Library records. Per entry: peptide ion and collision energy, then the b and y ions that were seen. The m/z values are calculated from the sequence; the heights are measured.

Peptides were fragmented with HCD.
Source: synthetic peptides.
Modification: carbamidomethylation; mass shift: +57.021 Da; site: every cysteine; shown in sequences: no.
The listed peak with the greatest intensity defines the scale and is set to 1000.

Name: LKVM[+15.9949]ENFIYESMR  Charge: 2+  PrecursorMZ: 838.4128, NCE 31
- 175.119,"260" y(1)+
- 242.186,"1000" b(2)+
- 341.255,"700" b(3)+
- 393.191,"375" y(3)+
- 522.234,"219" y(4)+
- 685.297,"762" y(5)+
- 685.837,"92" b(11)++
- 781.871,"686" y(12)++
- 798.381,"494" y(6)+
- 945.450,"386" y(7)+
- 1059.493,"749" y(8)+
- 1188.535,"694" y(9)+
- 1335.571,"751" y(10)+
- 1434.639,"620" y(11)+

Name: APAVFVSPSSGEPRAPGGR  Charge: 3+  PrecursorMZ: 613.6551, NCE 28
- 169.097,"110" b(2)+
- 175.119,"6" y(1)+
- 240.134,"149" b(3)+
- 339.203,"126" b(4)+
- 355.706,"54" y(7)++
- 386.215,"7" y(4)+
- 448.738,"4" y(9)++
- 486.271,"55" b(5)+
- 492.254,"4" y(10)++
- 535.771,"8" y(11)++
- 584.297,"216" y(12)++
- 585.340,"41" b(6)+
- 627.813,"480" y(13)++
- 672.372,"12" b(7)+
- 677.347,"482" y(14)++
- 710.406,"21" y(7)+
- 727.375,"3" b(15)++
- 750.881,"1000" y(15)++
- 800.416,"281" y(16)++
- 835.934,"293" y(17)++
- 884.460,"18" y(18)++
- 1129.552,"6" b(12)+

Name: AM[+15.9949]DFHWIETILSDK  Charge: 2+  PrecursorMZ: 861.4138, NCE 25
- 147.113,"336" y(1)+
- 219.080,"144" b(2)+
- 262.140,"352" y(2)+
- 334.107,"347" b(3)+
- 349.172,"952" y(3)+
- 462.256,"618" y(4)+
- 481.175,"198" b(4)+
- 574.247,"126" b(9)++
- 575.340,"162" y(5)+
- 618.234,"726" b(5)+
- 621.330,"332" y(10)++
- 630.790,"51" b(10)++
- 676.388,"331" y(6)+
- 687.332,"35" b(11)++
- 694.864,"518" y(11)++
- 730.848,"22" b(12)++
- 752.378,"450" y(12)++
- 788.361,"25" b(13)++
- 804.313,"461" b(6)+
- 805.430,"459" y(7)+
- 825.895,"215" y(13)++
- 917.397,"335" b(7)+
- 918.514,"629" y(8)+
- 1046.440,"234" b(8)+
- 1104.594,"1000" y(9)+
- 1147.488,"176" b(9)+
- 1241.652,"494" y(10)+
- 1260.572,"245" b(10)+
- 1373.656,"333" b(11)+
- 1388.721,"110" y(11)+
- 1460.688,"73" b(12)+
- 1503.748,"150" y(12)+
- 1575.715,"175" b(13)+

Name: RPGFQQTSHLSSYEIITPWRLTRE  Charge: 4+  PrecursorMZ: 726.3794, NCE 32
- 148.060,"352" y(1)+
- 458.251,"50" b(4)+
- 497.244,"88" b(13)+++
- 520.257,"462" b(9)++
- 576.799,"210" b(10)++
- 586.310,"75" b(5)+
- 620.315,"127" b(11)++
- 642.875,"119" y(10)++
- 663.831,"60" b(12)++
- 667.690,"202" y(16)+++
- 707.396,"144" y(11)++
- 714.368,"143" b(6)+
- 788.928,"151" y(12)++
- 809.884,"175" b(14)++
- 815.416,"86" b(7)+
- 832.444,"338" y(13)++
- 833.436,"136" b(21)+++
- 875.960,"1000" y(14)++
- 902.448,"368" b(8)+
- 932.502,"523" y(15)++
- 1001.031,"122" y(16)++
- 1039.507,"72" b(9)+
- 1044.547,"79" y(17)++

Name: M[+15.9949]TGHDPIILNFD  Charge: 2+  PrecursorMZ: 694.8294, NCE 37
- 134.045,"23" y(1)+
- 249.090,"61" b(2)+
- 281.113,"459" y(2)+
- 306.112,"22" b(3)+
- 328.129,"41" b(6)++
- 384.671,"36" b(7)++
- 395.156,"34" y(3)+
- 441.213,"30" b(8)++
- 443.171,"237" b(4)+
- 558.198,"1000" b(5)+
- 655.250,"159" b(6)+
- 768.334,"989" b(7)+
- 881.419,"632" b(8)+
- 994.503,"122" b(9)+
- 1108.546,"58" b(10)+

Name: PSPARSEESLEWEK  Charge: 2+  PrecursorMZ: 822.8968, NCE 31
- 147.113,"468" y(1)+
- 185.092,"131" b(2)+
- 276.155,"266" y(2)+
- 353.182,"71" b(4)+
- 462.235,"536" y(3)+
- 509.283,"54" b(5)+
- 591.277,"118" y(4)+
- 592.283,"300" b(11)++
- 685.323,"246" b(12)++
- 704.361,"69" y(5)+
- 725.358,"122" b(7)+
- 730.854,"363" y(12)++
- 749.844,"303" b(13)++
- 774.370,"186" y(13)++
- 854.400,"160" b(8)+
- 941.432,"81" b(9)+
- 1054.516,"241" b(10)+
- 1183.559,"1000" b(11)+
- 1369.638,"336" b(12)+
- 1460.702,"87" y(12)+
- 1498.681,"290" b(13)+